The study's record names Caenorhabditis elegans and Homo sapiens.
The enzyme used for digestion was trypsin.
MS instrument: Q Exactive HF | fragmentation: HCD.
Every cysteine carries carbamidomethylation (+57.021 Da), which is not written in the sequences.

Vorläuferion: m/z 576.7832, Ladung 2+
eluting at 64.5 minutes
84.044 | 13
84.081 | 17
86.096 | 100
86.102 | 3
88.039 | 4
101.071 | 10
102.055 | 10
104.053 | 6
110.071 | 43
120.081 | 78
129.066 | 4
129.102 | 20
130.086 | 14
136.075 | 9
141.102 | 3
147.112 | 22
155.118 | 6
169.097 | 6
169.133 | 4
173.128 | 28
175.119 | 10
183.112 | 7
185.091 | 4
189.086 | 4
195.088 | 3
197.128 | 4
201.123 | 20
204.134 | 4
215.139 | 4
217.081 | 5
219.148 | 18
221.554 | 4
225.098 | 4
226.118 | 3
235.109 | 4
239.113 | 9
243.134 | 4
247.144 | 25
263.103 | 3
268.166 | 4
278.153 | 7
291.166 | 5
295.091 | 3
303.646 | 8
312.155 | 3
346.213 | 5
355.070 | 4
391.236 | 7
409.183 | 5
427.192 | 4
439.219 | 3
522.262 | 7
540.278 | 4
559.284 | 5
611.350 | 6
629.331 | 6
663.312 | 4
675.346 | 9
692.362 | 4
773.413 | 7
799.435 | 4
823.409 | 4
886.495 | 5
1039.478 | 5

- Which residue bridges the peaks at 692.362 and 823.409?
  The gap equals 131.047 and corresponds to methionine (M), which has a residue mass of 131.040.

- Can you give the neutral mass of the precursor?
  1151.552 Da, from (m/z − 1.00728) × 2.

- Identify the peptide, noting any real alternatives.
  LSEMDSVLMK
Confidence in the match: very high

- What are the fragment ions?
  147.112 is y1; 278.153 is y2; 391.236 is y3; 692.362 is y6; 823.409 is y7; 1039.478 is y9; 201.123 is b2; 129.102 is y1-H2O; 130.086 is y1-NH3; 183.112 is b2-H2O; 312.155 is b3-H2O; 173.128 is a2; 84.044 is immonium E-H2O; 84.081 is immonium K-NH3; 86.096 is immonium L/I; 88.039 is immonium D; 102.055 is immonium E; 104.053 is immonium M

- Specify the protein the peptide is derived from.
  GPI ethanolamine phosphate transferase 2, catalytic subunit (PIGG, Q5H8A4, Homo sapiens), residues 236 to 245.

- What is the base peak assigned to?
  m/z 86.096 is immonium L/I: the immonium ion of leucine or isoleucine.